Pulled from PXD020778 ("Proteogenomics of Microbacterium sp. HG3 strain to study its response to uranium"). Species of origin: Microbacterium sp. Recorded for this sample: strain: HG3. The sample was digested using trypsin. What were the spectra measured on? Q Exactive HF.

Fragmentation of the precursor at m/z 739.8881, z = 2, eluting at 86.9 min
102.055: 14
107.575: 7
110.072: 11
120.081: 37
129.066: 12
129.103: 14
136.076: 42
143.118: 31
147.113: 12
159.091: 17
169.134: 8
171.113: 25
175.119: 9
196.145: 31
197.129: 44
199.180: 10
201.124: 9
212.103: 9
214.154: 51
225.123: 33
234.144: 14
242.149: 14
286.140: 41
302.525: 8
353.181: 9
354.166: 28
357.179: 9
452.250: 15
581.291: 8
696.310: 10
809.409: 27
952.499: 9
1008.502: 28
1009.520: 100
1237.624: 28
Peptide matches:
- QIEVSIIDEAFSK (0.99)
Modified residues: none
Calculated monoisotopic mass: 1477.7664 Da
Cleavages seen: 8 of 12
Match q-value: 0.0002
Ion assignments: imm(E) at 102.055; imm(F) at 120.081; y1-H2O at 129.103; y1 at 147.113; SI internal at 201.124; a2 at 214.154; b2-NH3 at 225.123; y2 at 234.144; b2 at 242.149; b3-H2O at 353.181; b3-NH3 at 354.166; y4 at 452.250; y5 at 581.291; y6 at 696.310; y7 at 809.409; y9 at 1009.520; y11 at 1237.624